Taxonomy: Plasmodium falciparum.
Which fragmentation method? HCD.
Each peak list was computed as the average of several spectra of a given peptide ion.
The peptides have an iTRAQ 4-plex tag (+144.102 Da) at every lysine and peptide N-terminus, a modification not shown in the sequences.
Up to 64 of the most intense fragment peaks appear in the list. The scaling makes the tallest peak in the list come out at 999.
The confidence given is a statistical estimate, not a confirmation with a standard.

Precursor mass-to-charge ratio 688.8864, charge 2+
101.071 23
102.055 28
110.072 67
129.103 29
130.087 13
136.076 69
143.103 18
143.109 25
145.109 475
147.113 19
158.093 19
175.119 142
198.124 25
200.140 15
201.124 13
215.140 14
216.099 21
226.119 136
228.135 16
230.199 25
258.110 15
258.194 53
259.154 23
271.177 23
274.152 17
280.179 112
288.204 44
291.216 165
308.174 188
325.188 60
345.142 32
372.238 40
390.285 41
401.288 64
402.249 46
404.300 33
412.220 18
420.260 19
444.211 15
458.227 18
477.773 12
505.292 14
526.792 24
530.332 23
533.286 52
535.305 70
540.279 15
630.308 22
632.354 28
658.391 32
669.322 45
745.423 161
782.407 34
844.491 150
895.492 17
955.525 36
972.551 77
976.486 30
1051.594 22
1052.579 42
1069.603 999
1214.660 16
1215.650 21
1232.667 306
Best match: YPQVSQEIIR, probability 99%
Calculated mass: 1375.7581 Da
Ions assigned: 1069.603 y9 | 145.109 whole tag | 308.174 b1 | 745.423 y6 | 844.491 y7 | 175.119 y1 | 226.119 int PQ | 280.179 a1 | 972.551 y8 | 535.305 y9++ | 136.076 Imm-Y | 401.288 y3 | 325.188 int PQV | 533.286 b3 | 669.322 int PQVSQE | 288.204 y2 | 1052.579 y9-NH3 | 955.525 y8-NH3 | 345.142 int SQE | 658.391 y5 | 976.486 b7 | 632.354 b4 | 102.055 Imm-E | 198.124 int PQ-CO | 526.792 y9-NH3++ | 530.332 y4 | 271.177 y2-NH3 | 101.071 Imm-Q | 1051.594 y9-H2O | 216.099 int SQ | 158.093 y1-NH3 | 412.220 int PQVS | 458.227 int SQEI | 228.135 int QV | 258.110 int QE | 540.279 int PQVSQ | 444.211 int VSQE | 200.140 int QV-CO | 505.292 a3 | 477.773 y8-H2O++